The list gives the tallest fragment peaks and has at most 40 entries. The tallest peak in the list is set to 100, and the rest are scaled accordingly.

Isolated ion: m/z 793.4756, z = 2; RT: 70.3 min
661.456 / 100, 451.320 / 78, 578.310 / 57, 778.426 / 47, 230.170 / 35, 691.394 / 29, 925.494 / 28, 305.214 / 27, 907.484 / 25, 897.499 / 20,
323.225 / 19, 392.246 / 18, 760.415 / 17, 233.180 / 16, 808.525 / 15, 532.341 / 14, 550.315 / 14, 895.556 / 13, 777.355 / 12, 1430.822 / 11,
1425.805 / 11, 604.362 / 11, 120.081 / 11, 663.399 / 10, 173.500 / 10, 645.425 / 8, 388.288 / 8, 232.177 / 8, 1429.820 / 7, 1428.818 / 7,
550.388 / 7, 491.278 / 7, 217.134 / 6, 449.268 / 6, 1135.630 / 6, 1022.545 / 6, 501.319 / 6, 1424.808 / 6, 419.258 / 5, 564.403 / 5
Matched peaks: 451.320 (y1); 564.403 (y2); 661.456 (y3); 808.525 (y4); 895.556 (y5); 392.246 (b1); 449.268 (b2); 578.310 (b3); 691.394 (b4); 778.426 (b5); 925.494 (b6); 1022.545 (b7); 1135.630 (b8); 760.415 (b5-18); 907.484 (b6-18); 550.315 (a3); 663.399 (a4); 897.499 (a6); 120.081 (immonium F); 305.214 (intact tag)
Assignment: [TMTpro]-SGEISFPIK[TMTpro], probability 99%
PTMs: a TMTpro tag on the N-terminus and a TMTpro tag on K9
Error: -0.4 ppm
Species: Rattus norvegicus
Neutral mass: 1584.937 Da

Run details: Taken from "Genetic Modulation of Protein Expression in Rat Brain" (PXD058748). The biological material was derived from Rattus norvegicus. Sample conditions: material: whole brain. Proteins were subjected to digestion with trypsin. Spectra from Orbitrap Fusion, fragmentation method HCD.